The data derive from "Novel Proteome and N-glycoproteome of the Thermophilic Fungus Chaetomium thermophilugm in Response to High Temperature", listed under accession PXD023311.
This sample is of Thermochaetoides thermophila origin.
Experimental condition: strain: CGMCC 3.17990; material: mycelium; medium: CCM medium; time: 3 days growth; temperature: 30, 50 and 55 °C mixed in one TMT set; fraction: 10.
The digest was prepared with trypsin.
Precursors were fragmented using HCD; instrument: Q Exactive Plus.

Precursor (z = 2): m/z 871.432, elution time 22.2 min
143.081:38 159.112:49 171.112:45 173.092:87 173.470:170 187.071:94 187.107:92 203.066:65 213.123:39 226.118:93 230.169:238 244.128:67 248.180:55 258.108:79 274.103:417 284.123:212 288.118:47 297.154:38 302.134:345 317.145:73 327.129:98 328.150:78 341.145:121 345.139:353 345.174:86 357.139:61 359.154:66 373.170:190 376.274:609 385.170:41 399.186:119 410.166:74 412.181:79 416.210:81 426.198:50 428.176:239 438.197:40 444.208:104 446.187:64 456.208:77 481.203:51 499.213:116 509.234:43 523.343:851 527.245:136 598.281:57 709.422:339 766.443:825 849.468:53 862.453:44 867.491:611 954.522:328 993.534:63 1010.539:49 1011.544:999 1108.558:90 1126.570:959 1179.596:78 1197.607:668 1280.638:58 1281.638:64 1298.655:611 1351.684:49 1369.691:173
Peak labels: 143.08 (int(AA)), 159.11 (a2), 173.09 (int(AT)), 187.07 (int(DA)), 187.11 (b2), 203.07 (int(SD)), 226.12 (int(AAT-18)), 230.17 (whole tag), 244.13 (int(AAT)), 258.11 (int(DAA)), 274.10 (int(SDA)), 284.12 (b3-18), 288.12 (int(TAD)), 302.13 (b3), 345.14 (int(SDAA)), 345.17 (a4), 359.15 (int(DAAT)), 373.17 (b4), 376.27 (y1), 416.21 (a5), 426.20 (b5-18), 444.21 (b5), 523.34 (y2), 527.25 (b6-18), 598.28 (b7-18), 709.42 (y3), 766.44 (y4), 867.49 (y5), 954.52 (y6), 993.53 (y7-18), 1011.54 (y7), 1108.56 (y8-18), 1126.57 (y8), 1179.60 (y9-18), 1197.61 (y9), 1280.64 (y10-18), 1281.64 (y10-17), 1298.66 (y10), 1351.68 (y11-18), 1369.69 (y11)
Candidate peptides:
1) VSDAATADGSTGWFK(+229.16), confident
Modified residues: a TMT 6/10/11-plex tag on K15; Calculated mass: 1740.8522 Da; Protein's organism: Chaetomium thermophilum; Measured neutral mass: 1740.849 Da; Order taken from the database: V1-S2